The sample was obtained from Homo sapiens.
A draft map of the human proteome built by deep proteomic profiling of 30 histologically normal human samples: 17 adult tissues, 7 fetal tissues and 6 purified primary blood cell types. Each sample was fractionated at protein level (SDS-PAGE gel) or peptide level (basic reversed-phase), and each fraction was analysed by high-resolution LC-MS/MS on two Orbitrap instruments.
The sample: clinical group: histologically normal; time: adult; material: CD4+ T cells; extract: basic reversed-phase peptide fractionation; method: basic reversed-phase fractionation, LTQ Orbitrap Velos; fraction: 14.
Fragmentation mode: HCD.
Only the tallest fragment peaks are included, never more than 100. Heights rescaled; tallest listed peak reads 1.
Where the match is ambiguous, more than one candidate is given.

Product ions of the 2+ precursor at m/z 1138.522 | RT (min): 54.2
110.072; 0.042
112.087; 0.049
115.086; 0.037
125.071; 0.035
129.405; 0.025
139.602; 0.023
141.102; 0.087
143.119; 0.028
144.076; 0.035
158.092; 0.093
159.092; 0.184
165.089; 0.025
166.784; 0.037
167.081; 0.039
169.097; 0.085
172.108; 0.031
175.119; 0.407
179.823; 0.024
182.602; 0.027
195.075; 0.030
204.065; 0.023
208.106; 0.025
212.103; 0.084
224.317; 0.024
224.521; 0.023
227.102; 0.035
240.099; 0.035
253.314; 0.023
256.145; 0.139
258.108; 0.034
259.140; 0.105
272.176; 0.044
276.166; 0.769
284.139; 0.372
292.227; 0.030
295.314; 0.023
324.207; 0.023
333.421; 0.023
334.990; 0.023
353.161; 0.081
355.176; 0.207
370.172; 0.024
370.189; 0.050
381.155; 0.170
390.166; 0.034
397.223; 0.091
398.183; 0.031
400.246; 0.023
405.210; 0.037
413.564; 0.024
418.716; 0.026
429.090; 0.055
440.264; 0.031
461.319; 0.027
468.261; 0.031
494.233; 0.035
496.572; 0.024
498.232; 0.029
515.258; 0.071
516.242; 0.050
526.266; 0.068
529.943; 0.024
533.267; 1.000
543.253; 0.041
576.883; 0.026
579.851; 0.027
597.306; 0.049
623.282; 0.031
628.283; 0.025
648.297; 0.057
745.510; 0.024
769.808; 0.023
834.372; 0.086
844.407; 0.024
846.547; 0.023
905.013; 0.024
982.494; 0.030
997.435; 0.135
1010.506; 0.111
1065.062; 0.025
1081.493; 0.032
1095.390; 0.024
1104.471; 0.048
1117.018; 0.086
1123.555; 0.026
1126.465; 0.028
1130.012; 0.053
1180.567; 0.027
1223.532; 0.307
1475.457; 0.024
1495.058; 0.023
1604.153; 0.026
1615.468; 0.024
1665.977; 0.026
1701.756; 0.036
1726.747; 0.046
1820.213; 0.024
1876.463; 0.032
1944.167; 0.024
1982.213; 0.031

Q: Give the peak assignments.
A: 175.119 y1 +R; 276.166 y2 +T; 405.210 y3 +E; 533.267 y4 +Q; 648.297 y5 +D; 834.372 y6 +W; 997.435 y7 +Y; 1223.532 y9 +PE; 1081.493 y16^2; 212.103 b2 +(carb)-AP; 398.183 b3 +W; 158.092 y1-NH3; 259.140 y2-NH3; 515.258 y4-H2O; 516.242 y4-NH3; 1726.747 b13-NH3; 370.189 a3; 1130.012 precursor-NH3^2; 227.102 int. PE; 240.099 int. EQ-H2O; 256.145 int. PW-CO; 258.108 int. EQ; 284.139 int. PW; 390.166 int. PEY; 397.223 int. PWI; 526.266 int. PWIE; 543.253 int. EQER; 112.087 immonium R-NH3; 159.092 immonium W

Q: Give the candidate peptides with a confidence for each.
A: (carb)-APWIEQERPEYWDQETR - 0.99

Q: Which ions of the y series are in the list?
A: y1, y2, y3, y4, y5, y6, y7, y9 and y16.

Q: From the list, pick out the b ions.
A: b2 and b3.